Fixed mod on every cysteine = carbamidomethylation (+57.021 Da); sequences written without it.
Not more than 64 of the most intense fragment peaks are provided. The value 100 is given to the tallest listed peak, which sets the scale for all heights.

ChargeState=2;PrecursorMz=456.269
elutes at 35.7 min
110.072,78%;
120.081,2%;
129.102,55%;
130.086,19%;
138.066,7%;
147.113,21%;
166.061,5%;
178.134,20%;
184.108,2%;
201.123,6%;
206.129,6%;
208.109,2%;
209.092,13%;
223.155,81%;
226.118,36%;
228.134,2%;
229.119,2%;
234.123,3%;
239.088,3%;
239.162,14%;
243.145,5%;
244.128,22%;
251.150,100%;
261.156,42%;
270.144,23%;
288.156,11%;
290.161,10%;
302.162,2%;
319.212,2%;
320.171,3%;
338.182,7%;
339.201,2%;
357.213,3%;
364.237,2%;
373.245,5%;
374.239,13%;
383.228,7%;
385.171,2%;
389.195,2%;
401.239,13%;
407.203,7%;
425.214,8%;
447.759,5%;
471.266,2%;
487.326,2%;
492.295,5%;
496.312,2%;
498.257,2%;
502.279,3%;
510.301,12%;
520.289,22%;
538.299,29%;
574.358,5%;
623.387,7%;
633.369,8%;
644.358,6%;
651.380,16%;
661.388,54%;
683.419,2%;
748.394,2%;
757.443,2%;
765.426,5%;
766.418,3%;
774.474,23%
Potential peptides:
#1 HLSSLLNK	0.99
Elemental formula: C40H70N12O12
Calculated mass: 910.5236 Da
Bond coverage: 7 of 7
From protein: Protein kintoun (DNAAF2, Q9NVR5)
Position in protein: 785-792
Fragment assignments: y1 at 147.11, y2 at 261.16, y3 at 374.24, y4 at 487.33, y5 at 574.36, y6 at 661.39, y7 at 774.47, b2 at 251.15, b3 at 338.18, b4 at 425.21, b5 at 538.30, b6 at 651.38, b7 at 765.43, y1-H2O at 129.10, y1-NH3 at 130.09, y2-H2O at 243.15, y2-NH3 at 244.13, y3-NH3 at 357.21, y6-NH3 at 644.36, y7-NH3 at 757.44, b3-H2O at 320.17, b4-H2O at 407.20, b5-H2O at 520.29, b6-H2O at 633.37, b7-NH3 at 748.39, a2 at 223.16, a5 at 510.30, a6 at 623.39, prec-NH3^2 at 447.76, int. LS at 201.12, int. LN at 228.13, int. LSS-H2O at 270.14, int. LSS at 288.16, int. LSSL at 401.24, immonium H at 110.07

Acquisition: Species: Homo sapiens. Acquired with HCD fragmentation.